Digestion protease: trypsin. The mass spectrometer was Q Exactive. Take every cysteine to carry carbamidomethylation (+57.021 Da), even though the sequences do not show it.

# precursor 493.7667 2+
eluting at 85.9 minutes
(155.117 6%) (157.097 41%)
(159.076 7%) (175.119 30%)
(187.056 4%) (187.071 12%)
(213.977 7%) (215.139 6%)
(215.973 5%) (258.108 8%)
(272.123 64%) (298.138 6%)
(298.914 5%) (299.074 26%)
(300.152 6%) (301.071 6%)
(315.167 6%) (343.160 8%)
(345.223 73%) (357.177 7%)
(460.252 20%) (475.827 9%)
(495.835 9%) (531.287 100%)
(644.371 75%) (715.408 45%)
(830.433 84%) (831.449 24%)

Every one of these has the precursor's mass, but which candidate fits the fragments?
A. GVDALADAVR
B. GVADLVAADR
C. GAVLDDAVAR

GVDALADAVR, listed as A.

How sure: 99%
Assignments:
157.10: b2
159.08: DA-CO internal
175.12: y1
187.07: DA internal
258.11: ADA internal
272.12: b3
300.15: DAL internal
315.17: a4
343.16: b4
345.22: y3
357.18: ADAV internal
460.25: y4
531.29: y5
644.37: y6
715.41: y7
830.43: y8